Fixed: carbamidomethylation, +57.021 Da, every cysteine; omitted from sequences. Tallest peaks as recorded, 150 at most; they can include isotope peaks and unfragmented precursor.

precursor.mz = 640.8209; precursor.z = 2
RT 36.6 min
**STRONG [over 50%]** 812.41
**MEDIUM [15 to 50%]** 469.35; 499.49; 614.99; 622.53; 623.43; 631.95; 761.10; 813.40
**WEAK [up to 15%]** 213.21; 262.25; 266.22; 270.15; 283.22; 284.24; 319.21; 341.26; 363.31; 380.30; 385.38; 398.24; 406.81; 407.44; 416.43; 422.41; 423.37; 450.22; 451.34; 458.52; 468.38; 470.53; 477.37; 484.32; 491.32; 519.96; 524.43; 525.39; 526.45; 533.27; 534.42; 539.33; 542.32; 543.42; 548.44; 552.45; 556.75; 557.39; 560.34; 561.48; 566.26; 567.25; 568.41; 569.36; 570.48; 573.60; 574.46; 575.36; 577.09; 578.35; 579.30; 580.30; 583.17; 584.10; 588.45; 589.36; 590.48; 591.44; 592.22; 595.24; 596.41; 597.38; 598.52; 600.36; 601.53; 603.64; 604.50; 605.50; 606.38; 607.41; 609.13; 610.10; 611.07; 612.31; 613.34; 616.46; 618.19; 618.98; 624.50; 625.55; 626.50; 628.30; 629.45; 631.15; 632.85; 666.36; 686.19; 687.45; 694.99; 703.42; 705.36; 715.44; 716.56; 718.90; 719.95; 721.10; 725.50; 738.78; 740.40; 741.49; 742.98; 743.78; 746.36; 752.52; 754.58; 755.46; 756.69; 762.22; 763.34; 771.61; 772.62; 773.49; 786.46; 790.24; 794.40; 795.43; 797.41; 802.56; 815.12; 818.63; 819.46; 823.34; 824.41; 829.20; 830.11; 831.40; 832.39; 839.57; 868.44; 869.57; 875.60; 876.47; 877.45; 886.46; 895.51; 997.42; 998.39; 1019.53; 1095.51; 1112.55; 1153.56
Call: APDGKPHSTNTR (very high)
Elemental formula: C52H85N19O19
Calculated monoisotopic mass: 1279.6269 Da
Precursor error: +0.3 ppm
Explained intensity: 38%
Measured neutral mass: 1279.627 Da
Order taken from the database: T9-R12
Explained peaks: 266.22 (b3-H2O), 284.24 (b3), 341.26 (b4), 451.34 (b5-H2O), 469.35 (b5), 470.53 (b5 iso1), 491.32 (y4), 499.49 (y9²⁺), 556.75 (y10²⁺), 560.34 (y5-H2O), 561.48 (y5-H2O iso1), 578.35 (y5), 579.30 (y5 iso1), 605.50 (y11²⁺), 631.95 (precursor-H2O²⁺), 703.42 (b7), 715.44 (y6), 795.43 (y7-NH3), 812.41 (y7), 813.40 (y7 iso1), 1112.55 (y10)

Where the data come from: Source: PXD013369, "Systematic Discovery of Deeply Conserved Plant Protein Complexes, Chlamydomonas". Organism: Chlamydomonas reinhardtii. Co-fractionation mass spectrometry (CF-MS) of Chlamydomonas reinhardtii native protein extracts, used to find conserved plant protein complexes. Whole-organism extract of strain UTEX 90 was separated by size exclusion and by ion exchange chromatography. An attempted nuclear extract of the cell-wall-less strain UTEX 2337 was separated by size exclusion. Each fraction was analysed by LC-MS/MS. Recorded for this sample: run type: fraction series; material: whole cells; fraction: 50. Digested with trypsin. Fragmented using CID. MS2 resolution: low (0.5 m/z tolerance).